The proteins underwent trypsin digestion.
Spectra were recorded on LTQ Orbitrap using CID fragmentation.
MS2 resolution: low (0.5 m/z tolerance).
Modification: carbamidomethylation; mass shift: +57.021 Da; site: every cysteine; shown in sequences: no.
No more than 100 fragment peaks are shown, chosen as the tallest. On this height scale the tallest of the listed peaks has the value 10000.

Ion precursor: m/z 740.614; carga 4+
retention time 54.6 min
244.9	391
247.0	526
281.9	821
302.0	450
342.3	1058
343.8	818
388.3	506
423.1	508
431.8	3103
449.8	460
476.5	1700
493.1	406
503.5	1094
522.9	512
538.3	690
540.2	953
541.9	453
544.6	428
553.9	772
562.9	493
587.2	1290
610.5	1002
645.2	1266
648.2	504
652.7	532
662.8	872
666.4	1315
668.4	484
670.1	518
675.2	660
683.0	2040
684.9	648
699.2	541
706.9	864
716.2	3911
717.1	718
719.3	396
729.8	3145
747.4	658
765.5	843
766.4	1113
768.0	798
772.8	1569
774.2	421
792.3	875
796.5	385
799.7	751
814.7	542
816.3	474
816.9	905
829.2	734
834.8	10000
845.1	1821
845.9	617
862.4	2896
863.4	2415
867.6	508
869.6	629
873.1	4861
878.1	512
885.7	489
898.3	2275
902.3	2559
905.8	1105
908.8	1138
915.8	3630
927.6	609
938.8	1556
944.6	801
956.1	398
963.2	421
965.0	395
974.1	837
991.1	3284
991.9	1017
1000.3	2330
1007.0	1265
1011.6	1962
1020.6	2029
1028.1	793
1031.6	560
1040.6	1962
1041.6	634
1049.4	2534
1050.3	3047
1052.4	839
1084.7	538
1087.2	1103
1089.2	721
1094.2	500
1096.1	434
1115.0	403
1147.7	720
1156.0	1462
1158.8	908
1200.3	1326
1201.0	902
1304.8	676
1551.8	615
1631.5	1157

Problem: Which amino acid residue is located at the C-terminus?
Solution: Residue: lysine (K).

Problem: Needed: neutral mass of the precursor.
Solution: 2958.427 Da [(m/z − 1.00728) × 4].

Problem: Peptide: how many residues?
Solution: The peptide has 25 residues.

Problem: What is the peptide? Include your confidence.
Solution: (ac)-GDEDWEAEILKPHVSSYVPVFEKDK (0.99)

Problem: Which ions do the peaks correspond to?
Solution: y2-NH3 244.9 | b3 343.8 | y7^2+ 431.8 | y9^2+ 562.9 | b5 645.2 | y5-H2O 648.2 | y17^3+ 662.8 | y5 666.4 | y12^2+ 699.2 | y19^3+ 729.8 | y6 or b20^3+ 765.5 | y13^2+ 768.0 | b13-H2O^2+ or y20^3+ 772.8 | b6 774.2 | y14^2+ 816.9 | y21^3+ 834.8 | b7 845.1 | b7 13C 845.9 | y7 862.4 | y22^3+ 873.1 | y23^3+ 915.8 | b8 974.1 | b17-H2O^2+ 991.1 | b17^2+ 1000.3 | b18-H2O^2+ 1040.6 | b18^2+ 1049.4 | b9 1087.2 | b20^2+ 1147.7 | b10 1200.3 | y14 1631.5

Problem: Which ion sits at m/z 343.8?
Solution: Peak at m/z 343.8, assigned b3: the first 3 residues (GDE), charge 1+.

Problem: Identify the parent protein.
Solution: ATP-dependent RNA helicase DDX4 (Ddx4, Q61496), residues 2 to 26.

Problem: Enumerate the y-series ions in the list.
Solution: y5, y7, y9, y12, y13, y14, y17, y19, y21, y22 and y23.